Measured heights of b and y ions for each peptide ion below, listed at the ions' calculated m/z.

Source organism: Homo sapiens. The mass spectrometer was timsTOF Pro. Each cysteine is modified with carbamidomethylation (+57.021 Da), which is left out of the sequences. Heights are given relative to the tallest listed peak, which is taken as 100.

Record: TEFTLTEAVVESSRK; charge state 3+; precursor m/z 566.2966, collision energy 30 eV
239.143 17 y4^2
303.214 36 y2
303.664 30 y5^2
353.198 67 y6^2
378.166 38 b3
390.246 56 y3
438.251 31 y8^2
477.278 53 y4
479.214 33 b4
502.772 49 y9^2
553.296 90 y10^2
592.298 24 b5
606.321 100 y5
609.838 31 y11^2
660.362 69 y12^2
693.345 27 b6
705.389 60 y6
733.896 60 y13^2
804.457 18 y7
875.495 56 y8
992.494 7 b9
1004.537 13 y9
1105.585 18 y10
1218.669 20 y11

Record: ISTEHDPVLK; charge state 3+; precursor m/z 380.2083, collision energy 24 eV
260.197 81 y2
354.706 71 y6^2
456.318 77 y4
513.267 100 y9^2
568.273 68 b5
571.345 69 y5
708.404 53 y6
837.446 54 y7
879.421 54 b8
938.494 42 y8

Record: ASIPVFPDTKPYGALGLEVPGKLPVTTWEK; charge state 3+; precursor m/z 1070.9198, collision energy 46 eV
369.213 41 b4
468.282 41 b5
615.350 50 b6
628.356 100 y11^2
664.330 47 y5
677.890 79 y12^2
712.403 31 b7
763.398 20 y6
827.430 9 b8
860.451 25 y7
928.477 53 b9
928.993 63 b18^2
1029.567 47 y19^2
1056.572 47 b10
1078.094 41 y20^2
1101.630 22 y9
1158.652 44 y10
1255.704 31 y11
1298.705 72 y24^2

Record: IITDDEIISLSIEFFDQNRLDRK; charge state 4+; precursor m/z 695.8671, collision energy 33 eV
303.214 69 y2
443.250 85 b4
465.267 68 y7^2
531.325 54 y4
669.849 79 y10^2
687.320 87 b6
687.426 100 y5
734.371 67 y11^2
790.913 74 y12^2
800.404 72 b7
834.429 59 y13^2
890.971 7 y14^2
913.488 37 b8
934.487 81 y15^2
991.029 51 y16^2
1000.520 43 b9